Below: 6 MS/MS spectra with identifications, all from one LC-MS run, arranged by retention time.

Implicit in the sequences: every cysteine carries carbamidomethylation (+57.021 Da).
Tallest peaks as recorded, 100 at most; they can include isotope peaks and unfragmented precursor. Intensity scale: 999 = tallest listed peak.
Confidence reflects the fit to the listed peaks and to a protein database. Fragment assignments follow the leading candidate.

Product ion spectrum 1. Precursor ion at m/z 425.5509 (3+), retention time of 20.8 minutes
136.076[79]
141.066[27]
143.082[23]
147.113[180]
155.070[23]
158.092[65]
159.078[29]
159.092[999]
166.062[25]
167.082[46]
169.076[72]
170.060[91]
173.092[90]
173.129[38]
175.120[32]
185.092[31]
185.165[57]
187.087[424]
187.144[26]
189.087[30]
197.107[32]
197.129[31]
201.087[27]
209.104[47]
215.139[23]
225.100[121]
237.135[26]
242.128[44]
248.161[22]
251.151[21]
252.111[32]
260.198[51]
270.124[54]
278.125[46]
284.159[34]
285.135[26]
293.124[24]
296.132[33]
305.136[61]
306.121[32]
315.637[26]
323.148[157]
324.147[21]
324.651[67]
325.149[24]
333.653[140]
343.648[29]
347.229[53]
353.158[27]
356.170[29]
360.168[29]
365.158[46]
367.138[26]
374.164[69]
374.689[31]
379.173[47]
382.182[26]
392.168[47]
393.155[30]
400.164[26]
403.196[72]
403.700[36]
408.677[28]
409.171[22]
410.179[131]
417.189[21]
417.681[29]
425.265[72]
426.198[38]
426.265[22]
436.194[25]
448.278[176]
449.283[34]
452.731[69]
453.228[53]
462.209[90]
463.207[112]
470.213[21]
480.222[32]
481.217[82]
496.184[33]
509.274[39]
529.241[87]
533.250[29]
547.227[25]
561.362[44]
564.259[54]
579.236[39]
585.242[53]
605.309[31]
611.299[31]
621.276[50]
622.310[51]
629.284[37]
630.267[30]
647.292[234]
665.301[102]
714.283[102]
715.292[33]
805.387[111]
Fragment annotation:
- y1 +K, 147.113
- y2 +I, 260.198
- y3 +S, 347.229
- y4 +T, 448.278
- y5 +I, 561.362
- b3 +AFH, 356.170
- b4 +N, 470.213
- b5 +D, 585.242
- b5^2, 293.124
- b6 +E, 714.283
- y4 M+1, 449.283
- b6 M+1, 715.292
Ranking:
1) AFHNDEITSIK: fairly high, 90%
PTMs: none
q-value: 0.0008

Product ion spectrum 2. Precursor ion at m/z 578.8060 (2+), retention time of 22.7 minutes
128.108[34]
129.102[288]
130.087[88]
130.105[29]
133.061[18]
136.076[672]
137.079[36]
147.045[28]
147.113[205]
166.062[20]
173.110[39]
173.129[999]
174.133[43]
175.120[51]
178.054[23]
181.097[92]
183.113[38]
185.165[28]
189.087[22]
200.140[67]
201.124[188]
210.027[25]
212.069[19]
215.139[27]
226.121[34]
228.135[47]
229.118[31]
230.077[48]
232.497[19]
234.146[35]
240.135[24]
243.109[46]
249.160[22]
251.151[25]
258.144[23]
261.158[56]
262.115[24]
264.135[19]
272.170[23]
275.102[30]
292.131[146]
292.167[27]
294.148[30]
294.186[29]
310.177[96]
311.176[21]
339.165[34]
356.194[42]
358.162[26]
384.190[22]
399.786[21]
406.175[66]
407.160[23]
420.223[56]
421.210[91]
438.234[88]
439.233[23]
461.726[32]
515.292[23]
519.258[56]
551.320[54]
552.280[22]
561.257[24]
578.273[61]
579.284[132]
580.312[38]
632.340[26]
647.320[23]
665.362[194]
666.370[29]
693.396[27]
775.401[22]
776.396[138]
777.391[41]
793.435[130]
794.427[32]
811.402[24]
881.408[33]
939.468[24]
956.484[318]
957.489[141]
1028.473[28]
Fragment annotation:
- y1 +K, 147.113
- y2 +Y, 310.177
- y3 +Q, 438.234
- y4 +I, 551.320
- y5 +N, 665.362
- y7 +YQ, 956.484
- b2 +SI, 201.124
- y1-18, 129.102
- y1-17, 130.087
- y2-18, 292.167
- y3-18, 420.223
- y3-17, 421.210
- y6-17, 776.396
- b2-18, 183.113
- a2, 173.129
- internal NI-28, 200.140
- internal NI, 228.135
- internal QN, 243.109
- internal YQ-28, 264.135
- internal YQ, 292.131
- internal QNI, 356.194
- internal YQN, 406.175
- internal IYQN, 519.258
- Imm-Y, 136.076
- y1-18 M+1, 130.105
- Imm-Y M+1, 137.079
- a2 M+1, 174.133
- y5 M+1, 666.370
- y7 M+1, 957.489
Ranking:
1) SIYQNIQYK: high, 99%
PTMs: none
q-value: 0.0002

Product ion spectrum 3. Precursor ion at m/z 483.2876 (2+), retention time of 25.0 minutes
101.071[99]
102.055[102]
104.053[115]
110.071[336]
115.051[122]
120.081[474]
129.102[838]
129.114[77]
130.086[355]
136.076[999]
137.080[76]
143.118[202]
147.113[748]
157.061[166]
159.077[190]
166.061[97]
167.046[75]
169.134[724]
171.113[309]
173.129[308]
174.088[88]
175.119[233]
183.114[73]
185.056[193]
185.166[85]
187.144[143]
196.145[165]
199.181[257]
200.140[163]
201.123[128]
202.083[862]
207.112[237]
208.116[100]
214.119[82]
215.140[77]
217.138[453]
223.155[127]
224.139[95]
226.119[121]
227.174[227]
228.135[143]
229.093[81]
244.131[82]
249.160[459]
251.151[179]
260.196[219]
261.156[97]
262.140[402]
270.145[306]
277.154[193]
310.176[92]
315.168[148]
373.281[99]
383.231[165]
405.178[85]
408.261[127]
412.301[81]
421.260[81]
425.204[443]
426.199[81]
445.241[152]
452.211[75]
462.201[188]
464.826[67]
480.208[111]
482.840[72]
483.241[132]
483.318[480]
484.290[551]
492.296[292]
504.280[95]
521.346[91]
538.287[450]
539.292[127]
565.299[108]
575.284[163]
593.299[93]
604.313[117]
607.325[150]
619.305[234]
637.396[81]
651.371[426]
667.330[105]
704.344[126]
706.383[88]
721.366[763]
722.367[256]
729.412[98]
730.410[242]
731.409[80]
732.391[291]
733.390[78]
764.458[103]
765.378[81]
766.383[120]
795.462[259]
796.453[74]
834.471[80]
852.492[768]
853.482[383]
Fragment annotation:
- y1 +K, 147.113
- y2 +I, 260.196
- y3 +I, 373.281
- y5 +TY, 637.396
- y7 +GT, 795.462
- y8 +G, 852.492
- b2 +LG, 171.113
- b3 +G, 228.135
- b6 +TTY, 593.299
- b7 +I, 706.383
- y1-18, 129.102
- y1-17, 130.086
- y8-18, 834.471
- b6-18, 575.284
- a2, 143.118
- a3, 200.140
- a6, 565.299
- Imm-Y, 136.076
- Imm-Y M+1, 137.080
Ranking:
1) LGGTTYIIK: high, 99%
PTMs: none
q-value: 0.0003
Probably co-isolated: SNILIYDK, 2+, precursor 483.27. Ions: b2 202.083, y2 262.140, b3 315.168, y3 425.204, y4 538.287, y5 651.371, y6 764.458

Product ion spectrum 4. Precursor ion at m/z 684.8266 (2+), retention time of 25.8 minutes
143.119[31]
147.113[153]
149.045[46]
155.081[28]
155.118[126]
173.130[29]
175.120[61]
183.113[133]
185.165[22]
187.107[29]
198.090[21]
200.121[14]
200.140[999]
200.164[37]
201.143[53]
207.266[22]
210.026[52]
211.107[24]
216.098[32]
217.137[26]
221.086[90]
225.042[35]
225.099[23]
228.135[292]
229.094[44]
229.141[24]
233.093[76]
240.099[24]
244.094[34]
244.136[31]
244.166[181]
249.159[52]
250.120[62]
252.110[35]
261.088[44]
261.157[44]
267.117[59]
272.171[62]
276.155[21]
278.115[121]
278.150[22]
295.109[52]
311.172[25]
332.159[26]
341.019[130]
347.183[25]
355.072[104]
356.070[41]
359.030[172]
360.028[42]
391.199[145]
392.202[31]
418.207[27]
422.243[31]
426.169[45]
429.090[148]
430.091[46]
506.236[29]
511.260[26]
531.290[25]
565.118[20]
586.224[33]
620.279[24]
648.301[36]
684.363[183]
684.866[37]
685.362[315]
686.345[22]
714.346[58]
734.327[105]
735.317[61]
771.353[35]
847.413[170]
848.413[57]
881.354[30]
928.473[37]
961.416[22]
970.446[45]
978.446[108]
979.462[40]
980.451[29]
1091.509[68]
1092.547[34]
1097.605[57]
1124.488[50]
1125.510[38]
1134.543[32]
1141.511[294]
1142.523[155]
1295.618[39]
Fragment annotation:
- y1 +K, 147.113
- y2 +N, 261.157
- y4 +NM, 506.236
- y5 +N, 620.279
- y6 +N, 734.327
- y7 +L, 847.413
- y8 +M, 978.446
- y9 +Y, 1141.511
- b2 +NI, 228.135
- b3 +Y, 391.199
- y8-17, 961.416
- y9-17, 1124.488
- b2-17, 211.107
- a2, 200.140
- internal NN, 229.094
- a2 M+1, 201.143
- b3 M+1, 392.202
- y7 M+1, 848.413
- y9 M+1, 1142.523
Ranking:
1) NIYMLNNNMNK: high, 99%
PTMs: none
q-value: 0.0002

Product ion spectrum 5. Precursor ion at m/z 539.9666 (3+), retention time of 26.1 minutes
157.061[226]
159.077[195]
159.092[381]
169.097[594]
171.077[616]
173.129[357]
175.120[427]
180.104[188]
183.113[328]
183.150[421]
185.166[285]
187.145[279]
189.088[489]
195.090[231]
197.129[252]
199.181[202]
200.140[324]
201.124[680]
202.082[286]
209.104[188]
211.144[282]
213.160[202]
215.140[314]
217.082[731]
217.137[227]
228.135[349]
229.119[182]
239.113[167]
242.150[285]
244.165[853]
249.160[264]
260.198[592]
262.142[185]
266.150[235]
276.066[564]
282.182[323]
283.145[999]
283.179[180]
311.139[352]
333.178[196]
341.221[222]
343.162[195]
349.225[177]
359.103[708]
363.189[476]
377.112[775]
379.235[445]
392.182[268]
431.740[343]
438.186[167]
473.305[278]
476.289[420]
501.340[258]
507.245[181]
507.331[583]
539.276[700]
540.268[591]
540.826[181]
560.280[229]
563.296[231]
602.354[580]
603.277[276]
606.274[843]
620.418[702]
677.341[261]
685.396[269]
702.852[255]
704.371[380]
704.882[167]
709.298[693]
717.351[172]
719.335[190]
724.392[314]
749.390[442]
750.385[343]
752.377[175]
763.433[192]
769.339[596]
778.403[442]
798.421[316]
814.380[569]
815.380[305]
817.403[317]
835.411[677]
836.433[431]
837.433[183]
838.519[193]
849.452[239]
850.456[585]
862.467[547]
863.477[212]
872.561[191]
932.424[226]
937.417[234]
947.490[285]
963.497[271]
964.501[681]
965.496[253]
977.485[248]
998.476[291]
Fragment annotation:
- y2 +DK, 262.142
- y3 +T, 363.189
- y5 +SL, 563.296
- y6 +N, 677.341
- y7 +T, 778.403
- y8 +G, 835.411
- y9 +Y, 998.476
- b5, 507.331
- b6 +L, 620.418
- y8-18, 817.403
Ranking:
1) KLPPALYGTNSLTDK: fairly high, 90%
PTMs: none
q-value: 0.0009

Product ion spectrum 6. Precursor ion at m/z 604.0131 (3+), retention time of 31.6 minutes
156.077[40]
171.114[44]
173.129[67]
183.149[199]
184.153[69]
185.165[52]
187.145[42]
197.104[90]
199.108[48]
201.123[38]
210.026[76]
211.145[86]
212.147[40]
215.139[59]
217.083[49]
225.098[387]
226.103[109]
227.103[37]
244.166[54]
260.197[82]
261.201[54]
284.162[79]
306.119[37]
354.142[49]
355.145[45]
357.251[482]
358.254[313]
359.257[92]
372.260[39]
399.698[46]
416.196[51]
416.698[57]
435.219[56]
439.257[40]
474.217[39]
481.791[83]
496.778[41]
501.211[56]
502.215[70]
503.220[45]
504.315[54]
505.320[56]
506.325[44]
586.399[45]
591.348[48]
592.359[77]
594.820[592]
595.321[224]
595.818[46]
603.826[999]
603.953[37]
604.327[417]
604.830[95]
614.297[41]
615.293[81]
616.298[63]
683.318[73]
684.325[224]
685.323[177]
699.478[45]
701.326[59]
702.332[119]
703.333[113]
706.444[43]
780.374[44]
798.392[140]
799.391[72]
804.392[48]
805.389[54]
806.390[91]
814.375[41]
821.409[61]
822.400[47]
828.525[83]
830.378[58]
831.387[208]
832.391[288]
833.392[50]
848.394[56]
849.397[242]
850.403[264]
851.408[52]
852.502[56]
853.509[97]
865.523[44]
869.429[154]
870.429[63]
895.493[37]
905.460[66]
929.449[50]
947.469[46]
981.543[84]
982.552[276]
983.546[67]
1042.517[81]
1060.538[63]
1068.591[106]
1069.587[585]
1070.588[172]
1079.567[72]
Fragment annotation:
- y2 +PK, 244.166
- y3 +K, 372.260
- y5 +TI, 586.399
- y6 +I, 699.478
- y7 +E, 828.525
- b7, 798.392
- b7^2, 399.698
- b8 +A, 869.429
- b8^2, 435.219
- b7-18, 780.374
- b7 M+1, 799.391
- b8 M+1, 870.429
Ranking:
1) (-17.03)-QPHPLQNAIEITIKPK: fairly high, 90%
PTMs: cyclisation to pyroglutamate on the N-terminus
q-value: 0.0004

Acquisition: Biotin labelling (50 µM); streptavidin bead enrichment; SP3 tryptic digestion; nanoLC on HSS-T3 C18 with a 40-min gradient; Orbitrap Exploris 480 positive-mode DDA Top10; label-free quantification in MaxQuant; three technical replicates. The sample: organism: Plasmodium falciparum; strain: NF54; extract: streptavidin pull-down of biotinylated proteins; method: nanoLC-MS/MS Orbitrap Exploris 480 DDA positive mode. Protein digestion was performed with trypsin. The spectra were recorded with HCD fragmentation.